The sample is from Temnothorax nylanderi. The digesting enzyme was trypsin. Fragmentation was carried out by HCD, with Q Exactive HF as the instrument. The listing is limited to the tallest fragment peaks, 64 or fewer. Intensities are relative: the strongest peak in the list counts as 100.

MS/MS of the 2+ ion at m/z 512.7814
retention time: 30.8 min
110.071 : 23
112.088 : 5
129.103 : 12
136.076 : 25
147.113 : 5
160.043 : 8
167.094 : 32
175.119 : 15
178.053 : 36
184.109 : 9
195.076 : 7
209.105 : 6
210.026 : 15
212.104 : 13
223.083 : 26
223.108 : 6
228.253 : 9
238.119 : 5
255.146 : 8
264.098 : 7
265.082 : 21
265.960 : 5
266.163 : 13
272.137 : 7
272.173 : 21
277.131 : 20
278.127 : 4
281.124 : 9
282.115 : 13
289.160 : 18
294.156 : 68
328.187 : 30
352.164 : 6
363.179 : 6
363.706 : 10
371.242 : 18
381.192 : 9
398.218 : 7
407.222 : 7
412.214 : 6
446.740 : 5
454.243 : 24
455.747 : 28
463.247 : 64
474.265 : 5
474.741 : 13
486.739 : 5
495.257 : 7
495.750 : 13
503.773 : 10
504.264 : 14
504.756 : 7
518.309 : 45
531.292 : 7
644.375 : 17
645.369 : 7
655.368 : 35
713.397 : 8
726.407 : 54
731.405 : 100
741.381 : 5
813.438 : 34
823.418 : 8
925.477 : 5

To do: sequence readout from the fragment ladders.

Since the precursor at m/z 512.7814 has charge 2+, its neutral mass is 1023.548 Da.

Beginning at water plus a proton (19.018), read the y ions from the C-terminus:
y1 175.119: +156.101 = R
y2 289.160: +114.041 = N
y4 531.292: +242.132 = maybe E + L/I, or K + N; order not shown
y5 644.375: +113.083 = L/I
y6 731.405: +87.030 = S
y7 925.477: +194.072 = H(+57.02)
From the end of the y ladder to the whole peptide (MH+): 99.08 = V

b series from the N-terminal end, starting value H+ (1.007):
b2 294.156: +293.149 = maybe H + R; order not shown
b3 381.192: +87.036 = S

Result: VH[+57.0215]SL[gap 242.132]NR, incomplete where a mass is shown. L stands for leucine or isoleucine, which have the same mass.

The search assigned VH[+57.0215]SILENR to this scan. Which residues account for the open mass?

LE accounts for the 242.132 gap (calc. 242.127).
The peptide's calculated mass is 1023.546 Da.

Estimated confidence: 0.90
Annotation: immonium H 110.071, immonium R-NH3 112.088, y1 175.119, a2 266.163, y2-NH3 272.137, y2 289.160, b2 294.156, b3-H2O 363.179, b3 381.192, y7-H2O++ 454.243, y7++ 463.247, p-H2O++ 503.773, p-NH3++ 504.264, y4 531.292, y5 644.375, y6-H2O 713.397, y6 731.405, y7 925.477